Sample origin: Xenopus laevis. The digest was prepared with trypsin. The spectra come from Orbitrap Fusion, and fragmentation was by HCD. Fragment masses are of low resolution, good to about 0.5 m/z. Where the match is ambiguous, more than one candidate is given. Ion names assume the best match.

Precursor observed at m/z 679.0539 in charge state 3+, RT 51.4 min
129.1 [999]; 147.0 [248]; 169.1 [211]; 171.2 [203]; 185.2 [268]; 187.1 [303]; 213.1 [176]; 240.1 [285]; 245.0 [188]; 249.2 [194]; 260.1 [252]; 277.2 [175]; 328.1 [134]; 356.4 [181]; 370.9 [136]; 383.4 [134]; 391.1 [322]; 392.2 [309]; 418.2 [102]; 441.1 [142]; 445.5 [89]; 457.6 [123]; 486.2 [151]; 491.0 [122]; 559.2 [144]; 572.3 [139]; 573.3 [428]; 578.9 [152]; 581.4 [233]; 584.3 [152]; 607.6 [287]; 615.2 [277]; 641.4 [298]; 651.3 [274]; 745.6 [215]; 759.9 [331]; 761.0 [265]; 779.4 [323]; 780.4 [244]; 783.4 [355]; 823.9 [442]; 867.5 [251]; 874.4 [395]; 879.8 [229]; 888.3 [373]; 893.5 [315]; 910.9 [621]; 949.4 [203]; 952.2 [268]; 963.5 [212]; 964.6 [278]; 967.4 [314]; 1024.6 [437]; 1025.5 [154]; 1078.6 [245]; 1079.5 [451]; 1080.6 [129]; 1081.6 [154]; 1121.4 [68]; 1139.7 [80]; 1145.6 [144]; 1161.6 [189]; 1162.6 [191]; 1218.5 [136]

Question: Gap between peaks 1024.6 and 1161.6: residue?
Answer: The step is 137.0; histidine (H) has residue mass 137.1 and matches it.

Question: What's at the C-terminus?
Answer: Leucine or isoleucine [L/I].

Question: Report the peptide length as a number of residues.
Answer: 17 residues.

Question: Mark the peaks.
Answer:
260.1	y2
874.4	y7
1139.7	y9
584.3	b5
1024.6	b9
1161.6	b10
581.4	b10^2
759.9	b13^2
823.9	b14^2
888.3	b15^2
1121.4	y9-H2O
572.3	b10-H2O^2
129.1	a1
783.4	b7 or y13^2
1025.5	b9+i

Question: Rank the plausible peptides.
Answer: RISINQALQHPFIQEKI
Assignment confidence: 99%

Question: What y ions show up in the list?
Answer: y2, y7 and y9.

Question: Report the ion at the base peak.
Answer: For m/z 129.1, the assignment is a1: the first residue (R), charge 1+, minus CO.